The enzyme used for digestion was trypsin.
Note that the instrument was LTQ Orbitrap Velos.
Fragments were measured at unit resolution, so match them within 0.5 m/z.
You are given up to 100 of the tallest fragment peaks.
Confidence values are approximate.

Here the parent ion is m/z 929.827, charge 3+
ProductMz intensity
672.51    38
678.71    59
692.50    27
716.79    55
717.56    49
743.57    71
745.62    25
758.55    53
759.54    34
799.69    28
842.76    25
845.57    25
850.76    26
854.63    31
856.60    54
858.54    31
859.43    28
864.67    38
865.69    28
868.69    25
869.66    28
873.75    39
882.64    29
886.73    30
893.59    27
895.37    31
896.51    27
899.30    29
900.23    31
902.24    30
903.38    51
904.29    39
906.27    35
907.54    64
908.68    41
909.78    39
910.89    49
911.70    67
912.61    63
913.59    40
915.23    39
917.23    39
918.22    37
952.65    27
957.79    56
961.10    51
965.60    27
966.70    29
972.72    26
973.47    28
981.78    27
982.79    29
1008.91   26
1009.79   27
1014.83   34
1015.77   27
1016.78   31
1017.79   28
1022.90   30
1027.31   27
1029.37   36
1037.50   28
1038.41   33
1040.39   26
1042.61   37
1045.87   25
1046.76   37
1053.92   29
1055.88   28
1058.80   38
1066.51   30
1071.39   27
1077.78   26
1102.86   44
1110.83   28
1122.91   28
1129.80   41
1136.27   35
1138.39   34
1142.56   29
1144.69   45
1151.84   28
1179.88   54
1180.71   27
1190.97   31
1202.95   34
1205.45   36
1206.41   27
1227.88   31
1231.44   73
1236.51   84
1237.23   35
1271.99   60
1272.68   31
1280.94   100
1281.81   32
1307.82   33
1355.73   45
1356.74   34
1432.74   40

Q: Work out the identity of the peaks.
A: y6 (672.51) | y7 (743.57) | y8 (856.60) | y9 (1042.61) | y10 (1129.80) | y12 (1355.73) | y14^2+ (799.69) | y16^2+ (903.38) | y18^2+ (981.78) | y20^2+ (1102.86) | y22^2+ (1202.95) | y23^2+ (1231.44) | y24^2+ (1280.94) | b10 (982.79) | b14 (1432.74) | b17^2+ (873.75) | b18^2+ (966.70) | b20^2+ (1058.80) | b22^2+ (1179.88) | b23^2+ (1236.51) | b24^2+ (1271.99) | b10-17 (965.60) | y12 isotope (1356.74)

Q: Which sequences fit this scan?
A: NIVGSLLEVGAHNQPESWIAELLAAR (prob. 99%)

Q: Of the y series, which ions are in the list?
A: y6, y7, y8, y9, y10, y12, y14, y16, y18, y20, y22, y23 and y24.

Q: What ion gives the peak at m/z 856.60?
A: The ion at m/z 856.60 is y8, corresponding to the last 8 residues (IAELLAAR), charge 1+.

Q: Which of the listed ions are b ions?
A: b10, b14, b17, b18, b20, b22, b23 and b24.